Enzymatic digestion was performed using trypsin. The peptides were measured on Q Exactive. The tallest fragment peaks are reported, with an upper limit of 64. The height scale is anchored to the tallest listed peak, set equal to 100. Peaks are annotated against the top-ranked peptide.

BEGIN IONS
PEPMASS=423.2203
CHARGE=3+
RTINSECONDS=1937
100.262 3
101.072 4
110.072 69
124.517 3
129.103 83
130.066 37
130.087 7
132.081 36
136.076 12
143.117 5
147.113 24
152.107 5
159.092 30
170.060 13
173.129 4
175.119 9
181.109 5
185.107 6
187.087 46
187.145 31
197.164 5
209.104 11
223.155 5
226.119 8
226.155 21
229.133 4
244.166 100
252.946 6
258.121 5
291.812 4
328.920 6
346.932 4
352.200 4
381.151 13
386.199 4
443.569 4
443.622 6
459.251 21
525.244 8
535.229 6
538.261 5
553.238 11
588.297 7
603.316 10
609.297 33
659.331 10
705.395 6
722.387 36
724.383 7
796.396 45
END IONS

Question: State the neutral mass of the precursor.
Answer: 1266.639 Da, found by subtracting 1.00728 from the m/z and multiplying the difference by 3.

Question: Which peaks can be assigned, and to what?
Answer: 110.072 (imm H) | 129.103 (y1-H2O) | 130.087 (y1-NH3) | 147.113 (y1) | 159.092 (imm W) | 226.155 (y2-H2O) | 244.166 (y2) | 258.121 (b2) | 352.200 (int(TIH)) | 381.151 (int(HAGD)) | 588.297 (y6) | 659.331 (y7) | 796.396 (y8)

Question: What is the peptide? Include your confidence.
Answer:
- AWTIHAGDTAPK (confidence 98%)

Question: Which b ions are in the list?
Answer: b2.

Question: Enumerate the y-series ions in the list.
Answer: y1, y2, y6, y7 and y8.

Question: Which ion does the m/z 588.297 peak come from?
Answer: The m/z 588.297 peak is y6, meaning the last 6 residues (GDTAPK), charge 1+.

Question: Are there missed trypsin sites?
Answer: Missed cleavages: none.